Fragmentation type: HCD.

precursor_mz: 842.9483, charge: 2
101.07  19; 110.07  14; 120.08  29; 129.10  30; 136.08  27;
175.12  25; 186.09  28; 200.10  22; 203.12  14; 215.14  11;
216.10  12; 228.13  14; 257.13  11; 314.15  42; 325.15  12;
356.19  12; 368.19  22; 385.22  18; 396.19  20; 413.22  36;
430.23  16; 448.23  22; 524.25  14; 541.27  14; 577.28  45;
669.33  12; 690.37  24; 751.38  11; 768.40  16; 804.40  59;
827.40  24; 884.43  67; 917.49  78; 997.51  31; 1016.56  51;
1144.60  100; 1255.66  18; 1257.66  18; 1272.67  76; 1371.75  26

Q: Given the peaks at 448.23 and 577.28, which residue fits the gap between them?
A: A residue mass of 129.04, that of glutamate (E), matches the observed gap of 129.05.

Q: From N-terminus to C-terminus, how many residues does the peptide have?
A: It has 15 residues.

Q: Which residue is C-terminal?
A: Arginine, R.

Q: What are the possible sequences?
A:
1. GGAQVQQVLNIEC[+57.0215]LR (firm, 99%)

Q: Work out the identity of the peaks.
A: [(175.12, "y1"), (448.23, "y3"), (577.28, "y4"), (804.40, "y6"), (917.49, "y7"), (1016.56, "y8"), (1272.67, "y10"), (1371.75, "y11"), (186.09, "b3"), (314.15, "b4"), (413.22, "b5"), (541.27, "b6"), (669.33, "b7"), (768.40, "b8"), (1255.66, "y10-NH3"), (396.19, "b5-NH3"), (524.25, "b6-NH3"), (751.38, "b8-NH3"), (385.22, "a5"), (200.10, "internal AQ"), (228.13, "internal QV"), (257.13, "internal QQ"), (356.19, "internal QVQ"), (101.07, "imm(Q)")]